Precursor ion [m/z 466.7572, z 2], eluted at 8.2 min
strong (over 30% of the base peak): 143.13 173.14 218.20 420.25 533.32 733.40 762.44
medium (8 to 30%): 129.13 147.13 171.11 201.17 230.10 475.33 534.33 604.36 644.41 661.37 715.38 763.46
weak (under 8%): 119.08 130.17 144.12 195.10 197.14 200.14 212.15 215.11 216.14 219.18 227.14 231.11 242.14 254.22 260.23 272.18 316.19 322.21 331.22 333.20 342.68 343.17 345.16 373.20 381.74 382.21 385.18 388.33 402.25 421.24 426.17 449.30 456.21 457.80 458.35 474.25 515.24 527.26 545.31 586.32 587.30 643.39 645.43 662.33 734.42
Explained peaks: 147.13 [y1 +K]; 218.20 [y2 +A]; 333.20 [y3 +D]; 420.25 [y4 +S]; 533.32 [y5 +I]; 661.37 [y6 +Q]; 762.44 [y7 +T]; 171.11 [b2 +GI]; 272.18 [b3 +T]; 715.38 [b7]; 129.13 [y1-H2O]; 200.14 [y2-H2O]; 201.17 [y2-NH3]; 316.19 [y3-NH3]; 402.25 [y4-H2O]; 643.39 [y6-H2O]; 644.41 [y6-NH3]; 254.22 [b3-H2O]; 382.21 [b4-H2O]; 143.13 [a2]; 421.24 [y4 M+1]; 534.33 [y5 M+1]; 645.43 [y6-NH3 M+1]; 662.33 [y6 M+1]; 763.46 [y7 M+1]
Likeliest peptide: GITQISDAK
Confidence: very high
Modified residues: none
Mass error: +2.6 ppm
Cleavages seen: 7 of 8
Neutral mass: 931.500 Da

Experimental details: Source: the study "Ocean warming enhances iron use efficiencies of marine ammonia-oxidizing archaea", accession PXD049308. Derived from Nitrosopumilus maritimus SCM1. Recorded for this sample: strain: SCM1; material: whole cells; medium: trace metal clean medium with 1 mM ammonia. Digested with trypsin. For these measurements the instrument was Orbitrap Fusion. Low-resolution MS/MS; allow 0.5 m/z on fragment masses.